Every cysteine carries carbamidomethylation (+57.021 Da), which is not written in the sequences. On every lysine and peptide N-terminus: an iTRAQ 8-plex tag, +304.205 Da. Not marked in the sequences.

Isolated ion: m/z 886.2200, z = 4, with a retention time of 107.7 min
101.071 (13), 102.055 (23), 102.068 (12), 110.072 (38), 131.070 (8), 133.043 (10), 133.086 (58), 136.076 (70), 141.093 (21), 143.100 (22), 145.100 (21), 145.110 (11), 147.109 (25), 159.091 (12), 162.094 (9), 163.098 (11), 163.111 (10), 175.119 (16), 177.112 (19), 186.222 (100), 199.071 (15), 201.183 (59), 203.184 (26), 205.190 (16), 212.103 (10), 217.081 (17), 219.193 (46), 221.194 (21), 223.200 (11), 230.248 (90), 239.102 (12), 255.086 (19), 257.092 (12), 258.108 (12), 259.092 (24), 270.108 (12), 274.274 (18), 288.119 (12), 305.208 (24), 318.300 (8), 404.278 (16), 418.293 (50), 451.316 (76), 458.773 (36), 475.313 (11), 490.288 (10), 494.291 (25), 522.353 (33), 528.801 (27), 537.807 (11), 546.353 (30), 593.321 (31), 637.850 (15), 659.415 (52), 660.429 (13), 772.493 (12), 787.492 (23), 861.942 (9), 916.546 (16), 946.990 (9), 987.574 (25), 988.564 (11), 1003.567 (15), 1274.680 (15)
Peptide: IGALQEASEAYLVGLFEDTNLCAIHAK
Est. probability: 0.99
Formula: C144[13C]14H253N39[15N]2O48S; Calculated monoisotopic mass: 3540.8748 Da; Share of listed intensity explained: 37%; From protein: Histone H3.3 (H3-3A, P84243); Protein positions: 90-116; Organism: Homo sapiens; Neutral mass: 3540.851 Da; Peptide ends: one end was not made by the enzyme; Order not fixed by the main ion series: L4-Q5, S8-A10, Y11-V13, G14-L15, F16-L21, C22-A23
What each peak is: 101.071 Q immonium | 102.055 E immonium | 110.072 H immonium | 133.043 C(cam) immonium | 136.076 Y immonium | 270.108 int(EAS-H2O) | 288.119 int(EAS) | 305.208 whole tag | 418.293 b1 | 451.316 y1 | 475.313 b2 | 522.353 y2 | 546.353 b3 | 659.415 y3 | 772.493 y4 | 787.492 b5 | 861.942 y12++ | 916.546 b6 | 946.990 y14++ | 987.574 b7 | 1003.567 y6 | 1274.680 b10

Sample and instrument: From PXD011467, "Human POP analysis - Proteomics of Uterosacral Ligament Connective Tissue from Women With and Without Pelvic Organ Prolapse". The sample was prepared from Homo sapiens. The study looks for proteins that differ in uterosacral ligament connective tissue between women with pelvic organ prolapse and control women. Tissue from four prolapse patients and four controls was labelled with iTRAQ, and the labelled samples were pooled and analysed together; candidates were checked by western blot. Recorded for this sample: material: uterosacral ligament connective tissue. The sample was digested using trypsin. Spectrometer: Q Exactive.